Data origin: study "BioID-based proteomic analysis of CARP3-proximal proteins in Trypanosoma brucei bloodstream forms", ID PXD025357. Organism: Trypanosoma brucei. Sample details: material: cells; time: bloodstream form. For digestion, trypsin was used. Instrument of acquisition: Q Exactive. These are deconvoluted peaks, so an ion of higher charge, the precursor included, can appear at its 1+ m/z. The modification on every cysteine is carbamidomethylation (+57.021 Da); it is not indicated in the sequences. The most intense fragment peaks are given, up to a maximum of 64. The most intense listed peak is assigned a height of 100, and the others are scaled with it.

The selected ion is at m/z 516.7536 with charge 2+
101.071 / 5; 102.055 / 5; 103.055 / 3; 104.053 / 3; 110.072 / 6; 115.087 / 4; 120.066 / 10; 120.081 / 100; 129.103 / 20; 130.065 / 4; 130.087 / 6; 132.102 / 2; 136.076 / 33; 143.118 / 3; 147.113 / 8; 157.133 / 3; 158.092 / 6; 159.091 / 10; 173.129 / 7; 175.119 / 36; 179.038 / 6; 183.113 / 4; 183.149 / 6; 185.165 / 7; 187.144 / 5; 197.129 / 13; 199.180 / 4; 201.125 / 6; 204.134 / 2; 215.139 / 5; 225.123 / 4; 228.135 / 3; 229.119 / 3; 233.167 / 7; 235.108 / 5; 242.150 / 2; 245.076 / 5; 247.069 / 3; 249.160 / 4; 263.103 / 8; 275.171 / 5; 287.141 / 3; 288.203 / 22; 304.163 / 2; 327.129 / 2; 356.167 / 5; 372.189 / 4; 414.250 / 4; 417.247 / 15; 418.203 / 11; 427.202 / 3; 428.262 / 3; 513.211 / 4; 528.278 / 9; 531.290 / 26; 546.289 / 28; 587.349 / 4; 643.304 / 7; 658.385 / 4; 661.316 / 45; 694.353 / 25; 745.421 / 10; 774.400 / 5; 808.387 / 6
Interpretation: (pyro)-QLFDEEIR
Estimated confidence: confident, 99%
Next best: n/a
Elemental formula: C46H69N11O16
Intensity explained: 52%
Backbone bonds with an ion: 6 of 7
Organism: Trypanosoma brucei
Observed mass: 1031.493 Da
Explained peaks: 101.071: Imm-Q, 102.055: Imm-E, 120.081: Imm-F, 158.092: y1-NH3, 175.119: y1, 197.129: a2, 225.123: b2, 235.108: int. FD-CO, 245.076: int. DE, 263.103: int. FD, 288.203: y2, 372.189: b3, 417.247: y3, 528.278: y4-H2O, 546.289: y4, 643.304: y5-H2O, 661.316: y5, 808.387: y6